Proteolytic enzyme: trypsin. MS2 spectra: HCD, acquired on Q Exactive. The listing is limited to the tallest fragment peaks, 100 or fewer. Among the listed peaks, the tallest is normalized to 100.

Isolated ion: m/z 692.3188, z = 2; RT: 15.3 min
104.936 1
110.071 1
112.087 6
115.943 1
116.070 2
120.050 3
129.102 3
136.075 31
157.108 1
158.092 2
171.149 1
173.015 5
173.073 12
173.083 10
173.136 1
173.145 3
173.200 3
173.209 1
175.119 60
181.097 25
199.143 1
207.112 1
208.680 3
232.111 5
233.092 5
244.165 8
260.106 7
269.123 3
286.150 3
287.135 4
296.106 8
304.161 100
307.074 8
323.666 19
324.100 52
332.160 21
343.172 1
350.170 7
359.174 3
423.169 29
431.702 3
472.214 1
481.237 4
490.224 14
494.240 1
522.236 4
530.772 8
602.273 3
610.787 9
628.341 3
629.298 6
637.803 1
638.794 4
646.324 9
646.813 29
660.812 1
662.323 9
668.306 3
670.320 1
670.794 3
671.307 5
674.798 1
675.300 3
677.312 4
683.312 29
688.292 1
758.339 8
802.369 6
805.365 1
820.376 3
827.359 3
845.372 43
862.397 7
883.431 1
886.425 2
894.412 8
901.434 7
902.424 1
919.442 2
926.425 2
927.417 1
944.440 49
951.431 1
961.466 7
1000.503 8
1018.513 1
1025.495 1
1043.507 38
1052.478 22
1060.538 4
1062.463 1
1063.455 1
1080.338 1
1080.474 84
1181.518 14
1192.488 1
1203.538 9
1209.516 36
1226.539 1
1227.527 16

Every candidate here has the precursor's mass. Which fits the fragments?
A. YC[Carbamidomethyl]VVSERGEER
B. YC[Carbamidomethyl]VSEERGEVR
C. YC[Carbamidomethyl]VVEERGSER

Answer A: YC[Carbamidomethyl]VVSERGEER. Per candidate, the matched b and y ions number 19 for A, 9 for B and 14 for C.

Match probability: 99%
Identified fragments: y1 = 175.119 | y2 = 304.161 | y4 = 490.224 | y5 = 646.324 | y5^2+ = 323.666 | y7 = 862.397 | y7^2+ = 431.702 | y8 = 961.466 | y8^2+ = 481.237 | y9 = 1060.538 | y9^2+ = 530.772 | y10^2+ = 610.787 | b2 = 324.100 | b3 = 423.169 | b4 = 522.236 | b7 = 894.412 | b8 = 951.431 | b9 = 1080.474 | b10 = 1209.516 | y1-H2O = 157.108 | y1-NH3 = 158.092 | y2-H2O = 286.150 | y2-NH3 = 287.135 | y4-H2O = 472.214 | y5-NH3 = 629.298 | y6-NH3 = 758.339 | y7-NH3 = 845.372 | y8-NH3 = 944.440 | y9-NH3 = 1043.507 | y10-NH3 = 1203.538 | y10-NH3^2+ = 602.273 | b9-H2O = 1062.463 | b9-NH3 = 1063.455 | b10-NH3 = 1192.488 | a2 = 296.106 | a4 = 494.240 | a9 = 1052.478 | a10 = 1181.518 | precursor-H2O^2+ = 683.312 | internal VV-CO = 171.149 | internal VV = 199.143 | internal C[Carbamidomethyl]V-CO = 232.111 | internal C[Carbamidomethyl]V = 260.106 | internal ERG = 343.172 | internal C[Carbamidomethyl]VV = 359.174 | imm. R-NH3 = 112.087 | imm. Y = 136.075